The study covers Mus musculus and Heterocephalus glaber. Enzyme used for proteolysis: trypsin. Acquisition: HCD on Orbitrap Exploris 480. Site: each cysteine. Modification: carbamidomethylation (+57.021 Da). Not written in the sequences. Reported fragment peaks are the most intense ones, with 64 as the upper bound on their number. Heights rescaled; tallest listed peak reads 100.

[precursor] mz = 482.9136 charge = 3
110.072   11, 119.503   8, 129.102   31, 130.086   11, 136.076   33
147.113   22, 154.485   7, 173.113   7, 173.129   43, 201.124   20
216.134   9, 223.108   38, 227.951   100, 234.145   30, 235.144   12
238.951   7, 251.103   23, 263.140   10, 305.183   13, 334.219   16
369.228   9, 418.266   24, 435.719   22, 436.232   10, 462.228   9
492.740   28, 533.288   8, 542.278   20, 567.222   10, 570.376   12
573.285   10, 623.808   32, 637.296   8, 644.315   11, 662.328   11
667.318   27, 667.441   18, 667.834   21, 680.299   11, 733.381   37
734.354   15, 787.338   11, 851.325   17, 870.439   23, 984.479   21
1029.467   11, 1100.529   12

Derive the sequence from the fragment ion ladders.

The neutral mass is 1445.719 Da for the 3+ precursor at m/z 482.9136.

Stepping through the y ions from the C-terminus, beginning from water plus a proton (19.018):
y1 147.113: +128.095 = K
y2 234.145: +87.032 = S
y3 305.183: +71.038 = A
y4 418.266: +113.083 = L/I
y5 533.288: +115.022 = D
y6 662.328: +129.040 = E
y7 733.381: +71.053 = A
y8 870.439: +137.058 = H
y9 984.479: +114.040 = N
Delta mass, final y ion to intact peptide (MH+): 462.25 = a stretch that the mass alone does not identify

Start at 1.007 (a proton) and follow the b series from the N-terminus:
b2 201.124: +200.117 = a gap consistent with L/I + S, or T + V
b? 1029.467: +828.343 = a stretch that the mass alone does not identify

The complement of y 984.479 lies 262.13 from b 201.124: a gap consistent with V + Y

These steps get as far as [gap 200.117][gap 262.13]NHAEDLASK, leaving the gaps open. Each L may be isoleucine.

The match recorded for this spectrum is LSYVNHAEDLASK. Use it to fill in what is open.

200.117 = LS (calculated 200.116)
262.13 = YV (calculated 262.132)
Total: 1445.715 Da calculated, 1445.719 Da from the precursor.

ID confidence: 99%
Ion assignments:
ion	m/z
y1 +K	147.113
y2 +S	234.145
y3 +A	305.183
y4 +L	418.266
y5 +D	533.288
y6 +E	662.328
y7 +A	733.381
y8 +H	870.439
y8 2+	435.719
y9 +N	984.479
y9 2+	492.740
y10 2+ +V	542.278
y11 2+ +Y	623.808
y12 2+ +S	667.318
b2 +LS	201.124
b9	1029.467
y1-H2O	129.102
y1-NH3	130.086
y2-H2O	216.134
a2	173.129
internal SY-CO	223.108
internal YV-CO	235.144
internal SY	251.103
internal YV	263.140
imm H	110.072
imm Y	136.076